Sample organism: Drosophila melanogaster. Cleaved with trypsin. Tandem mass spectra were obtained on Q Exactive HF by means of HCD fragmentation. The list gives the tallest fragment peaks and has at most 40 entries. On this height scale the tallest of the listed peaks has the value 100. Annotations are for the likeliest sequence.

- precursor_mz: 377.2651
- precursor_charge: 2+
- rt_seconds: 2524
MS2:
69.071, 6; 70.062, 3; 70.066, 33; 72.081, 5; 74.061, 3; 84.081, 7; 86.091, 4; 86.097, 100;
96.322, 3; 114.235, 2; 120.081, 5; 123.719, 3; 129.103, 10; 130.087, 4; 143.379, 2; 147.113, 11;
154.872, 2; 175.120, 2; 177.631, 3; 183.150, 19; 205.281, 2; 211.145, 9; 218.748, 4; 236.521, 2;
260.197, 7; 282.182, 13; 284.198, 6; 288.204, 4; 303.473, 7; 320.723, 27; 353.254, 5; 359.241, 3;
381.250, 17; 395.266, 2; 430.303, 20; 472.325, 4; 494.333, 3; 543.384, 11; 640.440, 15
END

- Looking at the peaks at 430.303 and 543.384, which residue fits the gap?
  They sit 113.081 apart, and that matches leucine or isoleucine (L/I) (residue mass 113.084).

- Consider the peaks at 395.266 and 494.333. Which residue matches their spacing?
  The interval measures 99.067 and matches valine (V), residue mass 99.068.

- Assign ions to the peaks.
  y1+: 147.113
y2+: 260.197
y4+: 430.303
y5+: 543.384
y6+: 640.440
y6++: 320.723
b2+: 211.145
b4+: 395.266
b5+: 494.333
y1-H2O+: 129.103
y1-NH3+: 130.087
a2+: 183.150
int(PIA): 282.182
int(IAV): 284.198
int(PIAV): 381.250
imm. P: 70.066
imm. V: 72.081
imm. K-NH3: 84.081
imm. L/I: 86.097

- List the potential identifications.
  1. IPIAVLK (0.99)

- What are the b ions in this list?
  b2, b4 and b5.

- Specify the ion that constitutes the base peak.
  m/z 86.097: imm. L/I, the immonium ion of leucine or isoleucine.

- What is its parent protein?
  Nucleoplasmin-like protein (Nlp, Q27415), residues 62 to 68 (not unique: other genes encoding it, 1).